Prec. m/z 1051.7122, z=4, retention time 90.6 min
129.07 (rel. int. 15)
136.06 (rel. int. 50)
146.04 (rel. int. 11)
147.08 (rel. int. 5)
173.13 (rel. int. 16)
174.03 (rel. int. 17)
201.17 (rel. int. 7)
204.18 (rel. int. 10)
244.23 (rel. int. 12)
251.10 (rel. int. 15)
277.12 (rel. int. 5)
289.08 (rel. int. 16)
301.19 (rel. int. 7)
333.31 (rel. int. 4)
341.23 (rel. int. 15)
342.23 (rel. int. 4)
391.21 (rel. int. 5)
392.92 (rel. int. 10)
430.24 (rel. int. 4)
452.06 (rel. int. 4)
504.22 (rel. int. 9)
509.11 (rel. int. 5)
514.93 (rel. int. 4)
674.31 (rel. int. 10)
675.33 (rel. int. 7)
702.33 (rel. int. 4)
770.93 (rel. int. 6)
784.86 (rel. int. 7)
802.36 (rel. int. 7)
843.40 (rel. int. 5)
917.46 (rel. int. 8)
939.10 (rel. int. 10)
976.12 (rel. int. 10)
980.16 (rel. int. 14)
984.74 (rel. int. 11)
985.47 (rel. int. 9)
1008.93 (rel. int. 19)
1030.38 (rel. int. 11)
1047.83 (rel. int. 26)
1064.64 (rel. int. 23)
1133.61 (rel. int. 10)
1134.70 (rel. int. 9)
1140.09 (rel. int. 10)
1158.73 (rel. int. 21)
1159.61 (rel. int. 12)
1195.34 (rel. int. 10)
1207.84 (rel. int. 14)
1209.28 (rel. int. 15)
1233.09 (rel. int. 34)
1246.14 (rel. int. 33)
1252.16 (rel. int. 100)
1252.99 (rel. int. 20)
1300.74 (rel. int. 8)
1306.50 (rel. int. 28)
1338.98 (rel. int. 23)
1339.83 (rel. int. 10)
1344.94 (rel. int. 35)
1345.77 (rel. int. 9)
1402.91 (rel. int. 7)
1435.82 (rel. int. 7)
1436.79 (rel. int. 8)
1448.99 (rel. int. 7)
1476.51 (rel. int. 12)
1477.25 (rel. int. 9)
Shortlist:
* (+42.01)-MDYGGGFEDHELREAQREYLDFLDDDQDQGLYHGK (probable)
PTMs: acetylation on the N-terminus
Molecular formula: C182H259N49O65S
Explained intensity: 22%
Backbone bonds with an ion: 10 of 34
Protein match: Maternal DNA replication licensing factor mcm3 (mmcm3, P49739)
Position in protein: 1-35
Organism: Xenopus laevis
Residues whose order the peaks leave open: G5-Q27, G30-L31, G34-K35
Assignments:
y1-H2O: 129.07
immonium Y: 136.06
a1: 146.04
b1: 174.03
y2: 204.18
b2: 289.08
y3: 341.23
b3: 452.06
y4: 504.22
b4: 509.11
y6: 674.31
y7: 802.36
y8: 917.46
b17-NH3++ or b17-H2O++: 1008.93

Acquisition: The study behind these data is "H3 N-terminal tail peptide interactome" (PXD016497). Organism of origin: Xenopus laevis. The sample: material: egg extract; extract: biotinylated H3.3 N-terminal tail peptide pull-down, streptavidin beads. Protease for the digest: trypsin. Measured on Orbitrap Fusion (HCD). Fragment masses are of low resolution, good to about 0.5 m/z.